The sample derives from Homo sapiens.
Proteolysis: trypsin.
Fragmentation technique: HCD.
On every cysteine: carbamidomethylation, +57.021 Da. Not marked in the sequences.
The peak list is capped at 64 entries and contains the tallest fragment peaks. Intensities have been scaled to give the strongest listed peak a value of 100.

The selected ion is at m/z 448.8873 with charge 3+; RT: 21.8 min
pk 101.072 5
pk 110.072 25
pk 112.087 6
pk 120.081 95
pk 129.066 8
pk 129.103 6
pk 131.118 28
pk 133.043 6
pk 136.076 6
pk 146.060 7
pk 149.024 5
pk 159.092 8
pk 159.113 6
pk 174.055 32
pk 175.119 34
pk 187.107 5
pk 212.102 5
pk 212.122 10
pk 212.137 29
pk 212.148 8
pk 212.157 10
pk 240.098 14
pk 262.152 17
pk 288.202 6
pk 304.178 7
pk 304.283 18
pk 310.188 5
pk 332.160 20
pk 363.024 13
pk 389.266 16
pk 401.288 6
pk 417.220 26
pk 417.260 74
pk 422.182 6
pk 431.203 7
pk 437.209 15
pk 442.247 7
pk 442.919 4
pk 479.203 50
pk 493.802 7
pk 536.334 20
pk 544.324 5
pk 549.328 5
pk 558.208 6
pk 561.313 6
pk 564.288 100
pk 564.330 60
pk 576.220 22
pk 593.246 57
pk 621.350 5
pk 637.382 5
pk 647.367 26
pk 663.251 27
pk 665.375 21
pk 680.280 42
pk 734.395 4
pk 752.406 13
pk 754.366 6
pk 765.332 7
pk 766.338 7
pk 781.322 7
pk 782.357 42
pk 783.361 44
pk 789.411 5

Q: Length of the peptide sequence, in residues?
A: Number of residues: 11.

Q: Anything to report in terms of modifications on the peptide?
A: No reportable modification.

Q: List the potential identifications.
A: RFLFTSNGCSR
Confidence: secure, 99%

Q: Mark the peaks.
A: 112.087 [imm. R-17]; 120.081 [imm. F]; 133.043 [imm. C(cam)]; 175.119 [y1]; 262.152 [y2]; 304.178 [b2]; 389.266 [a3]; 417.260 [b3]; 422.182 [y3]; 479.203 [y4]; 536.334 [a4]; 564.330 [b4]; 576.220 [y5-17]; 593.246 [y5]; 637.382 [a5]; 647.367 [b5-18]; 663.251 [y6-17]; 665.375 [b5]; 680.280 [y6]; 734.395 [b6-18]; 752.406 [b6]; 781.322 [y7]

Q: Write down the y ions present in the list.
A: y1, y2, y3, y4, y5, y6 and y7.

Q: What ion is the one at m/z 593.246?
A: m/z 593.246 = y5; the last 5 residues (NGCSR), charge 1+.